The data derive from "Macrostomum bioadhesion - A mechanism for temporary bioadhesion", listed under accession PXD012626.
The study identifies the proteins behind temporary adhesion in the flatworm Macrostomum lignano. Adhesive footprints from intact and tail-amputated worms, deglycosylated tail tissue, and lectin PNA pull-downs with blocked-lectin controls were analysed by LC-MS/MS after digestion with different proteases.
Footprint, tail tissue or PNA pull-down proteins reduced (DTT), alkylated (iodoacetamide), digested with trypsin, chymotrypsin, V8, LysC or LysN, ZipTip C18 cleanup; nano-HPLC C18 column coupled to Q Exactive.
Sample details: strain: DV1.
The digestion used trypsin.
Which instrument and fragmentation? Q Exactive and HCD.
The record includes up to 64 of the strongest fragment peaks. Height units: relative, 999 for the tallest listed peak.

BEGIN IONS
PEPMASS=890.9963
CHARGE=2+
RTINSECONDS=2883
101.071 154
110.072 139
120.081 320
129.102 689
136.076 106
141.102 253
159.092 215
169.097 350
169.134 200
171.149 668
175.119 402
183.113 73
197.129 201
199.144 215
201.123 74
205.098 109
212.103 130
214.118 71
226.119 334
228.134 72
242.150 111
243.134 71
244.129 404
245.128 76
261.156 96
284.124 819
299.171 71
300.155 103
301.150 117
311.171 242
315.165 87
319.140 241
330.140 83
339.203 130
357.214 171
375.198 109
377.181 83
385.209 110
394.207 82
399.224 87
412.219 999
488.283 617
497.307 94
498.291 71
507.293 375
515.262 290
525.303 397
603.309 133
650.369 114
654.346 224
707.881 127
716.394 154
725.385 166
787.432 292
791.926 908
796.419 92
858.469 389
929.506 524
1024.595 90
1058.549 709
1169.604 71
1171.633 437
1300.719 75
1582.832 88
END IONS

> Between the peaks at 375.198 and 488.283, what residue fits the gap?
For a gap of 113.085, the match is leucine or isoleucine (L/I), with residue mass 113.084.

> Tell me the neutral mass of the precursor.
1779.978 Da, found by subtracting 1.00728 from the m/z and multiplying the difference by 2.

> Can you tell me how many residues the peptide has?
17 residues in total.

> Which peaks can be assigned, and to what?
m/z 175.119: y1
m/z 375.198: y3
m/z 488.283: y4
m/z 603.309: y5
m/z 716.394: y6
m/z 787.432: y7
m/z 858.469: y8
m/z 929.506: y9
m/z 1058.549: y10
m/z 1171.633: y11
m/z 650.369: y12++
m/z 707.881: y13++
m/z 1582.832: y15
m/z 791.926: y15++
m/z 199.144: b2
m/z 171.149: a2
m/z 214.118: internal AAA
m/z 284.124: internal PAD
m/z 300.155: internal ALD
m/z 315.165: internal ADK
m/z 357.214: internal DKL
m/z 385.209: internal LEAA
m/z 412.219: internal PADK
m/z 525.303: internal PADKL
m/z 654.346: internal PADKLE

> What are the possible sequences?
VVPADKLEAAALDLAER - 0.99

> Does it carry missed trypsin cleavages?
1: after K6.

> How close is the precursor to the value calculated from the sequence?
Expected m/z 890.9938; deviation +2.8 ppm.

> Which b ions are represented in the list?
b2.

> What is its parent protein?
Probable enoyl-CoA hydratase, mitochondrial (BOX15_Mlig017437g1, A0A267EPY1), residues 213 to 229 (not unique: other genes encoding it, 3).